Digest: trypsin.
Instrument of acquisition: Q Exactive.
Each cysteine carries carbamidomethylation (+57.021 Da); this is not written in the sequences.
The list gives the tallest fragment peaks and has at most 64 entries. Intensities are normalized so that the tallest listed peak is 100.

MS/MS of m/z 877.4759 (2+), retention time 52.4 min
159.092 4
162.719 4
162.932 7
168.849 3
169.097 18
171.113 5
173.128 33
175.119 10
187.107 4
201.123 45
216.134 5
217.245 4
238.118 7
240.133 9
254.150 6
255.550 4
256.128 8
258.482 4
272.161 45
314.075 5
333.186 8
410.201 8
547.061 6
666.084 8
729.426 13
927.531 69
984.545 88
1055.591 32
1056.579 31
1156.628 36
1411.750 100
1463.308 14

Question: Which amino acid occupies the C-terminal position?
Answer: Arginine, i.e. R.

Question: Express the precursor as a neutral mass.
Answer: 1752.937 Da = 2 × (m/z − 1.00728).

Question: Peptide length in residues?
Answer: Residue count: 19.

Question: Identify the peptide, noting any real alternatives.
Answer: TVAAPASTAGPTPSLVASR
Assignment confidence: confident
Other candidates: none

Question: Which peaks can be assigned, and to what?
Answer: 169.097 int AP, 171.113 int VA, 173.128 a2, 175.119 y1, 201.123 b2, 238.118 int PAS-H2O, 240.133 int AAP, 254.150 b3-H2O, 256.128 int PAS, 272.161 b3, 333.186 y3, 729.426 y7, 927.531 y9, 984.545 y10, 1055.591 y11, 1156.628 y12, 1411.750 y15

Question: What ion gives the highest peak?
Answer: Identity of m/z 1411.750: y15 - the last 15 residues (PASTAGPTPSLVASR), charge 1+.

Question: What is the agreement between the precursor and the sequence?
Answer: Theory gives m/z 877.4758; the error is then +0.1 ppm.

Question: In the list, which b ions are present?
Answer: b2 and b3.

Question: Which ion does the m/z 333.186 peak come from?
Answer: m/z 333.186, ion y3, the last 3 residues (ASR), charge 1+.